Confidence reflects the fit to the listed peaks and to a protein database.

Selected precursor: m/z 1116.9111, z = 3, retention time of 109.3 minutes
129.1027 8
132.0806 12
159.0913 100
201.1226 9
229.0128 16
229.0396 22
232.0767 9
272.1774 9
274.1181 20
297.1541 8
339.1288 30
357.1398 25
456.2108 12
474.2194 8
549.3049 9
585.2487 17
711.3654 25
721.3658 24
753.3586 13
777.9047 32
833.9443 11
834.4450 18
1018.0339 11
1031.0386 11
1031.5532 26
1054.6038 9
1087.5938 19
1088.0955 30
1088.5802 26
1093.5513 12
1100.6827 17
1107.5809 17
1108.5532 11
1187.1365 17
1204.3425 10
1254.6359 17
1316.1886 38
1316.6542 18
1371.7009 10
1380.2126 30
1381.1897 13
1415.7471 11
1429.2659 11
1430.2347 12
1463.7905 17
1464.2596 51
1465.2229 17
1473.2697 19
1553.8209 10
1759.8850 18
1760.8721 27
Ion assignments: 159.09 is imm(W) | 201.12 is y2-H2O | 711.37 is b7 | 833.94 is b15++ | 834.45 is b15++ isotope | 1031.04 is b19++ | 1087.59 is b20++ | 1088.10 is b20++ isotope | 1107.58 is b11 | 1254.64 is b12 | 1415.75 is y25-H2O++ | 1429.27 is b26++ | 1464.26 is b27-NH3++ | 1553.82 is b14
Top hit: KGGEEPLPEGLFWLLVTGHIPTEEQVSWLS - probable
Mods: none
Mass error: +1.1 ppm
Bonds covered: 8 of 29
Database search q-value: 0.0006
Precursor neutral mass: 3347.711 Da
Order not fixed by the main ion series: K1-L7, P8-L11, W13-L14, V16-H19, P21-V26, S27-S30

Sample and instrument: The specimen is from Homo sapiens. Recorded for this sample: material: frontal cortex; clinical group: Alzheimer's disease. Peptides were generated by digestion with Lys-N. Acquisition details: instrument Orbitrap Eclipse, fragmentation HCD.